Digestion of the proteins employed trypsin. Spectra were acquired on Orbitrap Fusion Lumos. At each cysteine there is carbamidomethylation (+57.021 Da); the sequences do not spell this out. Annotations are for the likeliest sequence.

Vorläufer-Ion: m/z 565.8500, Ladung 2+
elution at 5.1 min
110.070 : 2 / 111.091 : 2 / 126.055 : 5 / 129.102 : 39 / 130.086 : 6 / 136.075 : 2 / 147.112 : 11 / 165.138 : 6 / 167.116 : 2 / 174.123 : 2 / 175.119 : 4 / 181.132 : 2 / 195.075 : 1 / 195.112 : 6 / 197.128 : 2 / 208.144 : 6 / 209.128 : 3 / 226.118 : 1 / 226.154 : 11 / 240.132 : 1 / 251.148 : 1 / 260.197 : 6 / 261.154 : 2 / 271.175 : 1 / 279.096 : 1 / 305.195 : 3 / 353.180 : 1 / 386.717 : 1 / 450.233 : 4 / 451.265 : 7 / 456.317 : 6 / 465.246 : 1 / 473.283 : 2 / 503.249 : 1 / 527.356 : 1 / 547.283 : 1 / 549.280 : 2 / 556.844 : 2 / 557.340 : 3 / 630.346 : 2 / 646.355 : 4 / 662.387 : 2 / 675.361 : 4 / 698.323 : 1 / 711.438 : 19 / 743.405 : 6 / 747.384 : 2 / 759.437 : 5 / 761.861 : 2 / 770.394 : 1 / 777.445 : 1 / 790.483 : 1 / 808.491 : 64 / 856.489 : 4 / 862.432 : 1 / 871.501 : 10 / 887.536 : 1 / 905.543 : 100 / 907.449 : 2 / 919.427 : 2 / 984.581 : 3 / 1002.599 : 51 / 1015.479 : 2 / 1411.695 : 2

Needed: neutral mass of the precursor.
It comes to 1129.685 Da, via (m/z − 1.00728) × 2.

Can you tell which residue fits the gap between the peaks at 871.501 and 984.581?
Between the peaks lies a gap of 113.080, matching leucine or isoleucine (L/I), for which the residue mass is 113.084.

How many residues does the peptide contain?
The peptide has 11 residues.

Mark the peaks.
147.112	y1 +K
260.197	y2 +I
456.317	y4 +PV
527.356	y5 +A
711.438	y7 +PS
808.491	y8 +P
905.543	y9 +P
1002.599	y10 +P
226.154	b2 +KP
386.717	b8++
871.501	b9 +V
984.581	b10 +I
129.102	y1-H2O
130.086	y1-NH3
790.483	y8-H2O
887.536	y9-H2O
208.144	b2-H2O
209.128	b2-NH3
305.195	b3-H2O
556.844	precursor-H2O++
557.340	precursor-NH3++
167.116	internal PP-CO
195.112	internal PP
197.128	internal PV
353.180	internal PPSA
450.233	internal PPPSA
547.283	internal PPPPSA

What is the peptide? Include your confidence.
- KPPPPSAPVIK: 99%

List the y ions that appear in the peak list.
y1, y2, y4, y5, y7, y8, y9 and y10.